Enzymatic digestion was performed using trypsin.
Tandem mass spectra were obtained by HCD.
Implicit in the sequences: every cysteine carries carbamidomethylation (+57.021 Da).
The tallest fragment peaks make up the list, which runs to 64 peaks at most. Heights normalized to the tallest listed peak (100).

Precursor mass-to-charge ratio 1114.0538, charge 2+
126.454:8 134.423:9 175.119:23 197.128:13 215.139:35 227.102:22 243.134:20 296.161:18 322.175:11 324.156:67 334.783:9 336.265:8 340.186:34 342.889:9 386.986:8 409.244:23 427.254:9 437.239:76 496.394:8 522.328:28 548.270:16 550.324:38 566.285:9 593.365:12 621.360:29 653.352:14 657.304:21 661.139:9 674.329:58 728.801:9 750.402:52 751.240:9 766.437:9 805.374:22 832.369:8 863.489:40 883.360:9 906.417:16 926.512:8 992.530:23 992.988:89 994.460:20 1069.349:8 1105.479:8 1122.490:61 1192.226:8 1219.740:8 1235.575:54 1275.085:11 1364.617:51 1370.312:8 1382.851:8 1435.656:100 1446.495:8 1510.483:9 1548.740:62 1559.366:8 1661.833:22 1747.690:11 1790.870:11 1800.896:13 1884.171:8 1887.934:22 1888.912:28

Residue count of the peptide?
Length: 19 residues.

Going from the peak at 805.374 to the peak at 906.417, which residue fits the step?
Delta = 101.043; match: threonine (T) (residue mass 101.048).

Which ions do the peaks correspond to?
  175.119 y_1
  674.329 y_5
  805.374 y_6
  906.417 y_7
  1122.490 y_9
  1235.575 y_10
  1364.617 y_11
  1435.656 y_12
  1548.740 y_13
  1661.833 y_14
  1790.870 y_15
  1887.934 y_16
  992.988 y_17++
  243.134 b_2
  340.186 b_3
  437.239 b_4
  566.285 b_5
  863.489 b_8
  992.530 b_9
  657.304 y_5-NH3
  322.175 b_3-H2O
  548.270 b_5-H2O
  215.139 a_2
  409.244 a_4
  227.102 PE internal
  324.156 PPE internal
  427.254 ELLA internal
  550.324 PPELL internal
  621.360 PPELLA internal
  653.352 PELLAE internal

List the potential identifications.
ELPPELLAEIESTMPLCER
Posterior probability: 99%